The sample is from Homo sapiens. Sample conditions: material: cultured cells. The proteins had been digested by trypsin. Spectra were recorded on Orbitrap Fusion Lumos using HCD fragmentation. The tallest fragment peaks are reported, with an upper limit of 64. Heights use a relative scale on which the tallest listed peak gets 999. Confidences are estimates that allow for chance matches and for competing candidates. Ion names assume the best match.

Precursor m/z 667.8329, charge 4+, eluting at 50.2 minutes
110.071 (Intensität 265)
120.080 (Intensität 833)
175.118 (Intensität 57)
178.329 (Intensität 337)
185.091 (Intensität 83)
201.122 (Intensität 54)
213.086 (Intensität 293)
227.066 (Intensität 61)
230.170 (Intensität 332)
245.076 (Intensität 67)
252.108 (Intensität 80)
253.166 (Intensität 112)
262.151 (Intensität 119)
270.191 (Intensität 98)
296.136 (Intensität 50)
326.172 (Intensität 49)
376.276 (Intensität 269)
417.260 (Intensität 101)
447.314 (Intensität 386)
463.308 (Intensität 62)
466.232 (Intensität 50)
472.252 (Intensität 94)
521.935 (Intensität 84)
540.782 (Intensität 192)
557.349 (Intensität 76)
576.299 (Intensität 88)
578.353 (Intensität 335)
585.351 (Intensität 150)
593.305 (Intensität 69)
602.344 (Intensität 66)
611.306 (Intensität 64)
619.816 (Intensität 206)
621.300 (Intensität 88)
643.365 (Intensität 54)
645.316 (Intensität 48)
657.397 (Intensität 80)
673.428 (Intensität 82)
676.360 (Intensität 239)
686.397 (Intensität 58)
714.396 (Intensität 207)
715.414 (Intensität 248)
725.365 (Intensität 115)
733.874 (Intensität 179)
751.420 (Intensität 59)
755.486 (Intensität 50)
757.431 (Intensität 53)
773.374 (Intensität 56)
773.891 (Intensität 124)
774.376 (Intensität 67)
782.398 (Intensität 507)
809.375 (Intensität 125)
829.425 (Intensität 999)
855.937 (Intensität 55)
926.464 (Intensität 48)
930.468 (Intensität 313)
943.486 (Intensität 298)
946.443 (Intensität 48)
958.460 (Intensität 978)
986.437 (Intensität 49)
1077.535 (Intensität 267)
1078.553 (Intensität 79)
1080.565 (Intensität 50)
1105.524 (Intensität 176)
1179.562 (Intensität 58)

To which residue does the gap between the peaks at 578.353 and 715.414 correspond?
The gap amounts to 137.061; the matching residue is histidine (H) at residue mass 137.059.

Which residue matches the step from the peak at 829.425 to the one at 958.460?
Between the peaks lies a gap of 129.035, matching glutamate (E), for which the residue mass is 129.043.

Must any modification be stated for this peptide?
Yes. Mods: a TMT 6/10/11-plex tag on K21.

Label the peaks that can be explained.
376.276 (y1+), 447.314 (y2+), 578.353 (y3+), 715.414 (y4+), 943.486 (y6+), 472.252 (y6++), 1080.565 (y7+), 540.782 (y7++), 576.299 (y8++), 619.816 (y9++), 676.360 (y10++), 733.874 (y11++), 782.398 (y12++), 521.935 (y12+++), 855.937 (y13++), 270.191 (b2+), 417.260 (b3+), 585.351 (b5+), 714.396 (b6+), 829.425 (b7+), 958.460 (b8+), 1105.524 (b9+), 926.464 (y6-NH3+), 611.306 (y9-NH3++), 725.365 (y11-NH3++), 773.891 (y12-NH3++), 253.166 (b2-NH3+), 686.397 (a6+), 930.468 (a8+), 1077.535 (a9+), 185.091 (int. PD-CO), 201.122 (int. LS), 213.086 (int. PD), 227.066 (int. ED-H2O), 245.076 (int. ED), 252.108 (int. HN), 296.136 (int. SAH), 326.172 (int. PDL), 621.300 (int. PDLSAH), 110.071 (imm(H)), 120.080 (imm(F)), 230.170 (whole tag)

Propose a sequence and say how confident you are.
LRFPAEDEFPDLSAHNNHMAK(+229.16)
Est. probability: 99%
Also possible: n/a